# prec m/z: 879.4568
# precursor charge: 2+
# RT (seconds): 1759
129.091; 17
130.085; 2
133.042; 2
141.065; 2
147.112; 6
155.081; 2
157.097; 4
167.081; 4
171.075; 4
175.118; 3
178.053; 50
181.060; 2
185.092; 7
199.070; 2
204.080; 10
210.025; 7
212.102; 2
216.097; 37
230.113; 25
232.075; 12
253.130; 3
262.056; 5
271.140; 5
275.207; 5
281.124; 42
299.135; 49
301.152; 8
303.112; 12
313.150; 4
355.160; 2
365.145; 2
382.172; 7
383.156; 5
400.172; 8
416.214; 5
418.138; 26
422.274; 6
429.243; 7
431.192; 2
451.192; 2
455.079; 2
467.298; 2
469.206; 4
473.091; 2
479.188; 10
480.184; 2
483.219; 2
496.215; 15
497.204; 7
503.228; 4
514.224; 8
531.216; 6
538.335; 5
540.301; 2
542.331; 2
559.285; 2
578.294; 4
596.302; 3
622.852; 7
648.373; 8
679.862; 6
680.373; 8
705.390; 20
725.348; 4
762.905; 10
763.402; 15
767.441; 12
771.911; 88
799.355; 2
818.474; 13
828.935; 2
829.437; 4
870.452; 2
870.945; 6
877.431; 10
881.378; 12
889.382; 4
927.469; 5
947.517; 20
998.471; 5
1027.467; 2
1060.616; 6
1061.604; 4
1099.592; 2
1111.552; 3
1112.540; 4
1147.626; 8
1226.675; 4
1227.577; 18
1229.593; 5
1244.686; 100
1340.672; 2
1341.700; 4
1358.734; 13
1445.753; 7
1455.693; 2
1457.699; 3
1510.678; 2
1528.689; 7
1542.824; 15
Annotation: {"147.112": "y1+ +K", "275.207": "y2+ +K", "422.274": "y3+ +F", "648.373": "y5+ +PE", "705.390": "y6+ +G", "818.474": "y7+ +L", "947.517": "y8+ +E", "1147.626": "y10+ +SI", "1244.686": "y11+ +P", "622.852": "y11++", "1358.734": "y12+ +N", "679.862": "y12++", "1445.753": "y13+ +S", "1542.824": "y14+ +P", "771.911": "y14++", "828.935": "y15++ +N", "216.097": "b2+ +TN", "313.150": "b3+ +P", "514.224": "b5+ +SN", "130.085": "y1-NH3+", "1226.675": "y11-H2O+", "1341.700": "y12-NH3+", "762.905": "y14-H2O++", "763.402": "y14-NH3++", "199.070": "b2-NH3+", "382.172": "b4-H2O+", "383.156": "b4-NH3+", "496.215": "b5-H2O+", "497.204": "b5-NH3+", "870.452": "precursor-H2O++", "870.945": "precursor-NH3++", "155.081": "int GP", "157.097": "int PS-CO", "167.081": "int PS-H2O", "185.092": "int PS", "212.102": "int NP", "281.124": "int NPS-H2O", "299.135": "int NPS", "431.192": "int GPEF", "483.219": "int PSNPS", "540.301": "int PSIEL", "596.302": "int PSNPSI", "829.437": "y15++ iso1"}
Interpretation: TNPSNPSIELGPEFKK, 99%
Mods: none; Elemental formula: C78H124N20O26; Monoisotopic mass: 1756.8996 Da; Cleavages seen: 13 of 15; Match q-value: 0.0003; Order not fixed by the main ion series: S7-I8, P12-E13

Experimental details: The biological source of the sample is Musa AAB Group. Fruit pulp proteomes of two plantain banana cultivars were followed from bunch emergence to maturity to study starch and sugar synthesis and breakdown. Five plants per cultivar were sampled repeatedly, one fruit per plant, at successive weeks after bunch emergence (6 to 12 weeks analysed by proteomics), combined with metabolite quantification and flux modelling. Sample details: material: fruit pulp; extract: phenol extraction, ammonium acetate precipitation, tryptic digest. The protease used was trypsin. The mass spectrometer used for acquisition was Q Exactive.